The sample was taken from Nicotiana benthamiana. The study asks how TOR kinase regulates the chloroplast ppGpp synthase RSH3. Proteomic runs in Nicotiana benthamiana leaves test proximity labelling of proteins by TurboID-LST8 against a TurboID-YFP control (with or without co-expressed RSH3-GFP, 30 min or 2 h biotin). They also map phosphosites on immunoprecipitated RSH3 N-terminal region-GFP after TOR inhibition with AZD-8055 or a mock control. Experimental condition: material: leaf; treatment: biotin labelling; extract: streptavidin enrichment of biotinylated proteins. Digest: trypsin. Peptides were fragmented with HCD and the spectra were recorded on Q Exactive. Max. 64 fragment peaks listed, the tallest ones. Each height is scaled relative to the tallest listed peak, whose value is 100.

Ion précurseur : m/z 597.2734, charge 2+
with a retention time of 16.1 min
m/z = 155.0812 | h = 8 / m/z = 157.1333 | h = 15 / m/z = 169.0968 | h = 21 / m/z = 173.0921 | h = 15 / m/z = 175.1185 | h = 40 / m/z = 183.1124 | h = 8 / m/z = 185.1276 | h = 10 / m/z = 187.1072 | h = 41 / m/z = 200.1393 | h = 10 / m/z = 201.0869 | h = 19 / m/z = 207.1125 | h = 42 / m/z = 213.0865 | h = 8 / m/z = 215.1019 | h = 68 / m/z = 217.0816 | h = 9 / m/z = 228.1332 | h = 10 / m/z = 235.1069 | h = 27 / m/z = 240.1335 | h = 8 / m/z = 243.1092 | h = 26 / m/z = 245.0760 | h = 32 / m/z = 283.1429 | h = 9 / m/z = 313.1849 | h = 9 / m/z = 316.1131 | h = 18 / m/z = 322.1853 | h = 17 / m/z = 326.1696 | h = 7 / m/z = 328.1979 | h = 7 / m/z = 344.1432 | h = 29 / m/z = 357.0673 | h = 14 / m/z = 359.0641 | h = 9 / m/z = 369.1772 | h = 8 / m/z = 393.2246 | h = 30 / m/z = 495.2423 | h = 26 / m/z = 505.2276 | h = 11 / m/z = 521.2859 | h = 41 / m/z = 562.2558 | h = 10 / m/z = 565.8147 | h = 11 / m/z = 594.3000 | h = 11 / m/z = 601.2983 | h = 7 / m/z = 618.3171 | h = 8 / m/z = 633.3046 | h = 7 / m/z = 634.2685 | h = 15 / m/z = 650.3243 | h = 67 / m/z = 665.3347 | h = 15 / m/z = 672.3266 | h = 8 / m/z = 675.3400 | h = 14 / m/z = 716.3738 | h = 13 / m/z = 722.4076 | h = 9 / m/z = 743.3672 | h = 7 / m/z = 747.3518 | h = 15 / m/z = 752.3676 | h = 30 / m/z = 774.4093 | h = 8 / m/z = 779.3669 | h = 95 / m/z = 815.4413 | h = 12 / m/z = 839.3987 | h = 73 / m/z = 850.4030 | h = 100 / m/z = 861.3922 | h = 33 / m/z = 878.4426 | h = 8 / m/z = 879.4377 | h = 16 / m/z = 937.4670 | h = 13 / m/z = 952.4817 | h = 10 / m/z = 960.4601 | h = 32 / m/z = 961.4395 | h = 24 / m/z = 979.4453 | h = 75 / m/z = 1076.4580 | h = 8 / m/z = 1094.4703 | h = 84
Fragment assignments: 175.1185 y1 | 322.1853 y2 | 393.2246 y3 | 521.2859 y4 | 650.3243 y5 | 779.3669 y6 | 850.4030 y7 | 979.4453 y8 | 1094.4703 y9 | 215.1019 b2 | 344.1432 b3 | 961.4395 y8-18 | 1076.4580 y9-18 | 187.1072 a2 | 173.0921 internal EA-28 | 201.0869 internal EA | 217.0816 internal DE-28 | 245.0760 internal DE | 316.1131 internal DEA
Candidate: VDEAEEQAFR
Assignment confidence: high, 99%
Chemical formula: C50H76N14O20
Error: -3.2 ppm
Share of listed intensity explained: 54%
Bonds covered: 9 of 9
Observed mass: 1192.532 Da
Residues the ladder does not order: none